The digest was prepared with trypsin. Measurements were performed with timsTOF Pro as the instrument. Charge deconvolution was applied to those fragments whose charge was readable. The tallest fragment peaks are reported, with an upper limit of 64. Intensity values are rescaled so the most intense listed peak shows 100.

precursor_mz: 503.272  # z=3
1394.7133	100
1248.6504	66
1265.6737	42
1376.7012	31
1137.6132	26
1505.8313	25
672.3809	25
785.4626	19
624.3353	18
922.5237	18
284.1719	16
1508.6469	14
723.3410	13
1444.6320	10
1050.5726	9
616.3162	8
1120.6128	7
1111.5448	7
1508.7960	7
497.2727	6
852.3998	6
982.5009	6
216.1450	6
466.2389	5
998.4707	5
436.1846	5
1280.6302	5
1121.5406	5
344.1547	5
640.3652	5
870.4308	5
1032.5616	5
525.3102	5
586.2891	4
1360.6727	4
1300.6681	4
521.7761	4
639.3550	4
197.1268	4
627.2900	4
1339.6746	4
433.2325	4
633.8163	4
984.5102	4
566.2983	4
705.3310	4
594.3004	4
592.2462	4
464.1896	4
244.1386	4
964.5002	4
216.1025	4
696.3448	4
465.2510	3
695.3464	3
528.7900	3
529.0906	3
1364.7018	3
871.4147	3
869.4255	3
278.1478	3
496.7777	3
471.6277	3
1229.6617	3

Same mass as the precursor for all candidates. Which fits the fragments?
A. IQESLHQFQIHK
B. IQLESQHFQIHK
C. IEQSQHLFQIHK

It is C, IEQSQHLFQIHK.

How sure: 99%
Fragment ions:
284.1719 y2
525.3102 y4
672.3809 y5
785.4626 y6
922.5237 y7
1050.5726 y8
1137.6132 y9
1265.6737 y10
1394.7133 y11
586.2891 b5
723.3410 b6
1111.5448 b9
1248.6504 y10-NH3
624.3353 y10-H2O 2+
1376.7012 y11-H2O
705.3310 b6-H2O
695.3464 a6
497.2727 precursor-H2O 3+
344.1547 internal-QSQ
466.2389 internal-SQHL